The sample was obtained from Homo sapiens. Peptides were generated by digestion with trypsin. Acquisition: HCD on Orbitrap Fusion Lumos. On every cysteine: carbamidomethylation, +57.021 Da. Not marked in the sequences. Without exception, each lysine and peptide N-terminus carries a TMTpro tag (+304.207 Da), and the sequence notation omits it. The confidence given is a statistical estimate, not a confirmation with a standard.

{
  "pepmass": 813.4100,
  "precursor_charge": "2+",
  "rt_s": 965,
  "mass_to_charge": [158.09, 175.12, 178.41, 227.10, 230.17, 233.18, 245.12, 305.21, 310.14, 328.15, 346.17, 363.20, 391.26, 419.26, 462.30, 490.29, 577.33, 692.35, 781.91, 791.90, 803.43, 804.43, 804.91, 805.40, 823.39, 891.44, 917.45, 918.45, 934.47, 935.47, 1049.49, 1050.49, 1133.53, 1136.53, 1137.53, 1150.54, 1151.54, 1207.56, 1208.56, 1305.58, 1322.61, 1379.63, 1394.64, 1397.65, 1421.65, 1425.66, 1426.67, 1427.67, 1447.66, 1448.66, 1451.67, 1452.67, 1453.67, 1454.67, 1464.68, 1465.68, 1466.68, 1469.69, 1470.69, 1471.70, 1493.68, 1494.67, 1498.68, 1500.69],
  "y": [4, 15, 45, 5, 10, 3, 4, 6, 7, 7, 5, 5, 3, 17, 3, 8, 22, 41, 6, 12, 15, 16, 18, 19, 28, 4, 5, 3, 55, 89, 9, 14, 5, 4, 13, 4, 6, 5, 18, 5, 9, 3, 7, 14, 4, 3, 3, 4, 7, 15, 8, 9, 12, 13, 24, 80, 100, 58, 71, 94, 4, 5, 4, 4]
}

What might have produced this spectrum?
{"NASDMPETITSR": "confident"}

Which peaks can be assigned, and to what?
175.12 [y(1)] | 363.20 [y(3)] | 803.43 [y(7)] | 934.47 [y(8)] | 1136.53 [y(10)] | 1207.56 [y(11)] | 419.26 [b(1)] | 490.29 [b(2)] | 577.33 [b(3)] | 692.35 [b(4)] | 823.39 [b(5)] | 1049.49 [b(7)] | 1150.54 [b(8)] | 158.09 [y(1)-NH3] | 245.12 [y(2)-NH3] | 346.17 [y(3)-NH3] | 391.26 [a(1)] | 462.30 [a(2)] | 310.14 [int PET-H2O] | 328.15 [int PET] | 305.21 [tag ion]

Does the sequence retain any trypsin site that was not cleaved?
No site was missed.